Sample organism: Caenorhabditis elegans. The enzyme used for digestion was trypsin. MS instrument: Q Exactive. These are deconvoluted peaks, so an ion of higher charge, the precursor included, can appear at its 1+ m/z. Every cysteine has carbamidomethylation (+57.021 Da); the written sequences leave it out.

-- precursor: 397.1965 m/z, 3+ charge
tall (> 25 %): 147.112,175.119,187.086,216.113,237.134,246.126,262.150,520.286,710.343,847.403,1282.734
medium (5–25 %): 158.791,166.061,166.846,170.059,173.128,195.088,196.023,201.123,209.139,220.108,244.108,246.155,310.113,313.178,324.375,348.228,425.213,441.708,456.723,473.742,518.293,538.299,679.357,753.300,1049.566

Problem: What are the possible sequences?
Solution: GWVHGDLYSR - 99%

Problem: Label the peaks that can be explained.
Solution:
m/z 175.119: y1 +R
m/z 262.150: y2 +S
m/z 425.213: y3 +Y
m/z 538.299: y4 +L
m/z 710.343: y6 +GD
m/z 847.403: y7 +H
m/z 473.742: y8^2 +V
m/z 244.108: b2 +GW
m/z 520.286: y4-H2O
m/z 216.113: a2
m/z 195.088: internal-HG
m/z 209.139: internal-VH-CO
m/z 237.134: internal-VH
m/z 310.113: internal-HGD

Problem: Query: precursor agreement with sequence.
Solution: theoretical_mz=397.1965; error=+0.1 ppm.